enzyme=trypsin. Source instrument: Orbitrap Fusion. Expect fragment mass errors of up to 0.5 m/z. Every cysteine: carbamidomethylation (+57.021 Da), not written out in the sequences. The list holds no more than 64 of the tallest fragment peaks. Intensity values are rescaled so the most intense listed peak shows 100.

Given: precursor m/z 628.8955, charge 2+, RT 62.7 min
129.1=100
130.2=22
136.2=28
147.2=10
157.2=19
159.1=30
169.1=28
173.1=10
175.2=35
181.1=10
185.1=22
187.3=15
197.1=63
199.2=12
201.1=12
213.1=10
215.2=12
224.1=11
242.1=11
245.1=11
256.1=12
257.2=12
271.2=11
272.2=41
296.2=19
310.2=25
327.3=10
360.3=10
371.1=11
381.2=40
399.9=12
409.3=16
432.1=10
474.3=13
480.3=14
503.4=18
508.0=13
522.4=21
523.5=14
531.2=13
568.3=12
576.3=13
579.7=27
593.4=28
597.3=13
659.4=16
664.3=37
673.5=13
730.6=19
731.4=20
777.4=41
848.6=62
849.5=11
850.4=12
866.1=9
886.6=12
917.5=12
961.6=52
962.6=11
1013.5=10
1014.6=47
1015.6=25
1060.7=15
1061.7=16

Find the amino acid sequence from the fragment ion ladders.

The precursor, m/z 628.8955 with charge state 2+, has neutral mass 1255.776 Da.

y ladder (C-terminus first), start = water + proton (19.018):
y1 175.2: +156.2 = R
y2 272.2: +97.0 = P
y4 522.4: +250.2 = a gap that fits H + L/I, or S + Y (order open)
y6 664.3: +141.9 = a mass that would fit A + A
y7 777.4: +113.1 = L/I
y8 848.6: +71.2 = A
y9 961.6: +113.0 = L/I
y10 1060.7: +99.1 = V
Subtract the last y ion from the whole peptide (MH+): 196.1 = a gap that fits P + V (order open)

b-ion series, N-terminus onward, starting at 1.007 (a proton):
b2 197.1: +196.1 = a gap that fits P + V (order open)
b3 296.2: +99.1 = V
b4 409.3: +113.1 = L/I
b5 480.3: +71.0 = A

Partial sequence: (196.1 Da)VLAL(141.9 Da)(250.2 Da)PR. Mass does not tell L from I, so L stands for either.

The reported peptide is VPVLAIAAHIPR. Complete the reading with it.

196.1 = VP (calculated 196.121)
141.9 = AA (calculated 142.074)
250.2 = HI (calculated 250.143)
Its calculated mass is 1255.776 Da, and the precursor gives 1255.776.

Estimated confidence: high
Fragment annotation:
* 175.2 = y_1
* 272.2 = y_2
* 522.4 = y_4
* 664.3 = y_6
* 777.4 = y_7
* 848.6 = y_8
* 961.6 = y_9
* 1060.7 = y_10
* 197.1 = b_2
* 296.2 = b_3
* 409.3 = b_4
* 480.3 = b_5
* 157.2 = y_1-H2O
* 576.3 = y_5-NH3
* 169.1 = a_2
* 381.2 = a_4
* 593.4 = y_5 or b_6
* 849.5 = y_8 isotope
* 962.6 = y_9 isotope